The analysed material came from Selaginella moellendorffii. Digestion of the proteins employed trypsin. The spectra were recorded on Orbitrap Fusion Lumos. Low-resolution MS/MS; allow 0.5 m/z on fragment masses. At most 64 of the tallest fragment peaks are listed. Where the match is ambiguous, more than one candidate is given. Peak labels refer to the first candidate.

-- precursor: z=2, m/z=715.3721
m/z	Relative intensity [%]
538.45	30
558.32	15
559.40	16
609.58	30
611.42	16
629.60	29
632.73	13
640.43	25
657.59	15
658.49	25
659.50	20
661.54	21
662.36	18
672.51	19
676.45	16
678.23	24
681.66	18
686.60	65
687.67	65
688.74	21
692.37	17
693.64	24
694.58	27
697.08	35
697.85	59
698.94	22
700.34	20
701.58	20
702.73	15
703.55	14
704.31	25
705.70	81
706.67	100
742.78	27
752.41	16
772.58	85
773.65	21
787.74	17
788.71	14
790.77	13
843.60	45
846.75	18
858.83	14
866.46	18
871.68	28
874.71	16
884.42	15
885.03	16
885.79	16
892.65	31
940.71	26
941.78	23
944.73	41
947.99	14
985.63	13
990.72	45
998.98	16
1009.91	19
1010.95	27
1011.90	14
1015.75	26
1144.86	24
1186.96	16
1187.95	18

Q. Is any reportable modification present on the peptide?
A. No, nothing to report.

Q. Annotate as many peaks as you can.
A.
538.45	y4
609.58	y5
772.58	y6
843.60	y7
944.73	y8
1015.75	y9
1144.86	y10
629.60	y11^2
658.49	b7
892.65	b9
706.67	precursor-H2O^2
773.65	y6 M+1

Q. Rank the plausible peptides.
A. TALEATAYASYLR - very strong, 99%

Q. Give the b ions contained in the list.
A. b7 and b9.

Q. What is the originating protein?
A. Signal recognition particle subunit SRP68 (SELMODRAFT_81908, D8R0M4), residues 118 to 130 (not unique: other genes encoding it, 1).

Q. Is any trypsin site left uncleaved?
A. No missed sites.